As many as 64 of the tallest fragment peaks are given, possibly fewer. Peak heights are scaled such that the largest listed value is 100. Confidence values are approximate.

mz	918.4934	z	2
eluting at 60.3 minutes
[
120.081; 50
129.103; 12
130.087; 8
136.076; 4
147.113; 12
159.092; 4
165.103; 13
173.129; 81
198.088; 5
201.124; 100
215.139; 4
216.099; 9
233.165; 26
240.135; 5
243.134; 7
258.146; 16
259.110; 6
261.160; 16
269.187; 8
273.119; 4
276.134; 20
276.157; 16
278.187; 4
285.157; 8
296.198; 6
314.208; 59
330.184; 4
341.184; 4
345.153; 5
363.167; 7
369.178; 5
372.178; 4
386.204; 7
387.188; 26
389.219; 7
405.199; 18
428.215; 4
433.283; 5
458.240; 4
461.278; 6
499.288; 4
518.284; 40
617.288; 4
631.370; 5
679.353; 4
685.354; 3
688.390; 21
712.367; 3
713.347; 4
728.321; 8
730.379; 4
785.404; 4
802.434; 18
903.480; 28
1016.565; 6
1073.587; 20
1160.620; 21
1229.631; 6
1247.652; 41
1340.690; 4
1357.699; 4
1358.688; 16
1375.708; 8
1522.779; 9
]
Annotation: 147.113 is y(1); 276.157 is y(2); 405.199 is y(3); 518.284 is y(4); 631.370 is y(5); 688.390 is y(6); 802.434 is y(7); 903.480 is y(8); 1016.565 is y(9); 1073.587 is y(10); 1160.620 is y(11); 1247.652 is y(12); 1375.708 is y(13); 1522.779 is y(14); 201.124 is b(2); 314.208 is b(3); 461.278 is b(4); 129.103 is y(1)-H2O; 130.087 is y(1)-NH3; 258.146 is y(2)-H2O; 387.188 is y(3)-H2O; 785.404 is y(7)-NH3; 1229.631 is y(12)-H2O; 1357.699 is y(13)-H2O; 1358.688 is y(13)-NH3; 679.353 is y(13)-H2O++; 296.198 is b(3)-H2O; 173.129 is a(2); 433.283 is a(4); 198.088 is internal-QS-H2O; 215.139 is internal-LT; 216.099 is internal-QS; 233.165 is internal-LF-CO; 243.134 is internal-IE; 261.160 is internal-LF; 273.119 is internal-TNG; 276.134 is internal-FQ; 285.157 is internal-NGI; 363.167 is internal-FQS; 372.178 is internal-IEE; 386.204 is internal-GLTN; 389.219 is internal-LFQ; 120.081 is imm F
Top candidate: SILFQSSGLTNGIIEEK - 99%
Modified residues: none; Chemical formula: C81H134N20O28; Theoretical neutral mass: 1834.9676 Da; Share of listed intensity explained: 88%; Bonds covered: 15 of 16; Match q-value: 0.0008; Neutral mass: 1834.972 Da; Cleavage: one end was not made by the enzyme; Residues the ladder does not order: S1-I2

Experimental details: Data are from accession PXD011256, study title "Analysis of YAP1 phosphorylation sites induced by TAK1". Derived from Homo sapiens. Sample conditions: strain: HEK293T; material: cells; genotype: Flag-YAP with HA-TAK1 overexpression; extract: anti-Flag immunoprecipitate (YAP). Cleavage enzyme: trypsin. Fragmentation: HCD; instrument: LTQ Orbitrap Elite.